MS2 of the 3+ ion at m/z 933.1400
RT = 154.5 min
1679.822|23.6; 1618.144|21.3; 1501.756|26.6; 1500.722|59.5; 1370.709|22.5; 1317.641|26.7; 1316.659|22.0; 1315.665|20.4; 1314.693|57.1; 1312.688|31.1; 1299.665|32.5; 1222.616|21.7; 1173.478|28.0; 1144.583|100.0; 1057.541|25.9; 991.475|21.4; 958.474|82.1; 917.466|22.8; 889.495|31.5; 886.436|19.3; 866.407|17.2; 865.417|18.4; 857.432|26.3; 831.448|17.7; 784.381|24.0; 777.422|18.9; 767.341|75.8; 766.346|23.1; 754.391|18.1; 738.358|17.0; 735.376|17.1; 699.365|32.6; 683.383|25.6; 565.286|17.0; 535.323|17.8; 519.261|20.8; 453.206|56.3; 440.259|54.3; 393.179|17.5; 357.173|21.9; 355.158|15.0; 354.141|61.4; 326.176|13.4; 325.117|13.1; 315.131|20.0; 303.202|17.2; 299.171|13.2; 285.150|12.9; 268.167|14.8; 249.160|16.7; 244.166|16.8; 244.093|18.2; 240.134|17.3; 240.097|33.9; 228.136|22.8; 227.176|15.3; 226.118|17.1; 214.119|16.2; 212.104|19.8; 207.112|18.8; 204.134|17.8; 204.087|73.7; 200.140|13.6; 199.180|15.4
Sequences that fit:
1. QQNVDQAVATLQGEGLSVTGTVC(+57.02)HVGK at M+1 (0.90)
Mods: carbamidomethylation on C23 | Chemical formula: C116H194N36O42S | Calculated mass: 2795.3872 Da | Explained intensity: 49% | Backbone bonds with an ion: 10 of 26 | Neutral mass: 2796.398 Da (M+1 peak) | Order taken from the database: Q1-Q12, G13-E14, G15-L16, G20-T21, V22-C23, G26-K27
Interpreted peaks:
  204.134 y2
  214.119 internal NV
  240.097 b2-NH3
  244.093 internal DQ
  299.171 internal QAV
  303.202 y3
  315.131 internal DQA
  354.141 b3-NH3
  440.259 y4
  453.206 b4-NH3
  699.365 y6
  766.346 b7-H2O
  767.341 b7-NH3
  857.432 y8
  865.417 b8-H2O
  866.407 b8-NH3
  958.474 y9
  1057.541 y10
  1144.583 y11
  1314.693 y13
  1316.659 b26-H2O 2+
  1500.722 y15

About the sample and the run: Source organism: Homo sapiens. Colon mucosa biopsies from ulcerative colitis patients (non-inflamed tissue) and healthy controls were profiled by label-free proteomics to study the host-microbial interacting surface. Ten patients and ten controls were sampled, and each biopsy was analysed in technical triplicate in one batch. Sample details: material: colon mucosa biopsy (sigmoid); clinical group: healthy control; method: nanoLC C18, Q Exactive Plus, positive DDA, label-free. Protease for the digest: trypsin. Fragmentation type: HCD.